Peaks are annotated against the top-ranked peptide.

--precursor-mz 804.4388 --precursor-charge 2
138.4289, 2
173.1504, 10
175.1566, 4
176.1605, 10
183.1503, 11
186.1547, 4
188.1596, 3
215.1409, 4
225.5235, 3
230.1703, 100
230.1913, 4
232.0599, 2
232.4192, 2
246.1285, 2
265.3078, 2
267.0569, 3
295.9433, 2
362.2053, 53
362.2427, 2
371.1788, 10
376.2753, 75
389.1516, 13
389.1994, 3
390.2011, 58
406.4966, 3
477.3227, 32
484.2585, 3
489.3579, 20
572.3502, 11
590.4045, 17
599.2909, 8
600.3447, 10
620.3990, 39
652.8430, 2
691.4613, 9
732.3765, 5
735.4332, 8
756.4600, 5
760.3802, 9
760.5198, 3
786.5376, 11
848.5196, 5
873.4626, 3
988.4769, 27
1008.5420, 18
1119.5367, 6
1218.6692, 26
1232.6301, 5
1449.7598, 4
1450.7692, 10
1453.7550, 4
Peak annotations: 230.17 intact tag | 376.28 y(1) | 390.20 b(1) | 362.21 a(1) | 620.40 y(3) | 988.48 b(6) | 1218.67 y(8) | 489.36 y(2) | 1008.54 y(6) | 389.15 int. C[+57.0215]LD | 572.35 a(3) | 600.34 b(3) | 760.38 b(4) | 735.43 y(4) | 1119.54 b(7) | 848.52 y(5) | 732.38 a(4) | 873.46 b(5) | 484.26 int. PIC[+57.0215]L
Ranked matches:
#1 [+229.1629]-C[+57.0215]PIC[+57.0215]LDMLK[+229.1629] (0.99)
Error: -1.3 ppm
Intensity explained: 71%
Cleavages seen: 7 of 8
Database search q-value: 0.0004
Specificity: one end was not made by the enzyme

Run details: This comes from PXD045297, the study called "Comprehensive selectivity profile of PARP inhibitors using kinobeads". The sample analysed here came from Homo sapiens. The sample: material: lysate mix of HEK293, K-562, HepG2 cells and placenta; method: kinobeads pull-down, TMT labelled. Cleavage enzyme: trypsin.